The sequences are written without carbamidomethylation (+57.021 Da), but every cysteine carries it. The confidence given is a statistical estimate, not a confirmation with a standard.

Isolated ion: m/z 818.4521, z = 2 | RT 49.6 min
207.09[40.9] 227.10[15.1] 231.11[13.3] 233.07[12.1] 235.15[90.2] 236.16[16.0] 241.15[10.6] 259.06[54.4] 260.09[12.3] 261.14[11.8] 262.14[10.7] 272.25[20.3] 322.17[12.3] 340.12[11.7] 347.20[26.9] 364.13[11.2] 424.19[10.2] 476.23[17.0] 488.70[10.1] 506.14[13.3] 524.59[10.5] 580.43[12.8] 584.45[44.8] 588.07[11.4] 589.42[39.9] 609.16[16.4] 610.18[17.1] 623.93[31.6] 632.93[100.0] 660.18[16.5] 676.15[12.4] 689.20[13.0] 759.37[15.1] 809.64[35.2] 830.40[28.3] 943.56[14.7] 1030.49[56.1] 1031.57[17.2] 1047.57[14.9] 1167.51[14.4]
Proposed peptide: EEIPHSIAVAIESIK [99%]
PTMs: none
Elemental formula: C73H122N18O24
Matched intensity: 61%
From protein: GTPase Era (era, P42182)
Protein positions: 207-221
What each peak is: [(347.20, "y3"), (476.23, "y4"), (589.42, "y5"), (660.18, "y6"), (759.37, "y7"), (830.40, "y8"), (943.56, "y9"), (1030.49, "y10"), (1167.51, "y11"), (584.45, "y11++"), (632.93, "y12++"), (259.06, "b2"), (488.70, "b9++"), (1047.57, "b10"), (623.93, "y12-H2O++"), (241.15, "b2-H2O"), (588.07, "b5-H2O"), (231.11, "a2"), (809.64, "precursor-H2O++"), (1031.57, "y10 iso1")]

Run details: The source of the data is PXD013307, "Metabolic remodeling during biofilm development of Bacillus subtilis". In terms of species, the sample is from Bacillus subtilis subsp. subtilis NCIB 3610 = ATCC 6051 = DSM 10. The sample: strain: NCIB 3610; material: pellicle biofilm cells; time: 32 h. Protein cleavage by trypsin. The technique used to fragment the peptides was HCD. MS2 resolution: low (0.5 m/z tolerance).